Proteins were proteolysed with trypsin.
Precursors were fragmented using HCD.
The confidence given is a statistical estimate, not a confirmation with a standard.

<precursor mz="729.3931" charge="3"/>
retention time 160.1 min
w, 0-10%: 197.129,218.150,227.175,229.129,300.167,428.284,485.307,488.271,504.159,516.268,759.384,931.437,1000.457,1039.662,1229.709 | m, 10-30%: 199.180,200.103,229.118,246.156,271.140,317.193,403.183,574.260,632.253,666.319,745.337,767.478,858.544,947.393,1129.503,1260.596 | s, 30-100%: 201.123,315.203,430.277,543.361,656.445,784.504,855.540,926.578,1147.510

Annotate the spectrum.
246.16 is y2+ +AR; 317.19 is y3+ +A; 430.28 is y4+ +L; 543.36 is y5+ +L; 656.45 is y6+ +I; 784.50 is y7+ +Q; 855.54 is y8+ +A; 926.58 is y9+ +A; 1039.66 is y10+ +I; 201.12 is b2+ +SL; 403.18 is b4+ +SD; 516.27 is b5+ +L; 759.38 is b7+ +KD; 931.44 is b9+ +GD; 1147.51 is b11+ +SE; 574.26 is b11++; 1260.60 is b12+ +I; 666.32 is b13++ +A; 229.13 is y2-NH3+; 300.17 is y3-NH3+; 767.48 is y7-NH3+; 1000.46 is b10-H2O+; 1129.50 is b11-H2O+; 488.27 is a5+; 199.18 is int IL-CO; 200.10 is int AQ; 227.18 is int IL; 229.12 is int DL; 271.14 is int AAQ

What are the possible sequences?
SLSDLKDGDSEIAAQILLAAR
Conf.: 0.99

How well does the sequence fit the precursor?
With a calculated m/z of 729.3936, the error comes to -0.7 ppm.

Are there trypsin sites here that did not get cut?
1 altogether: after K6.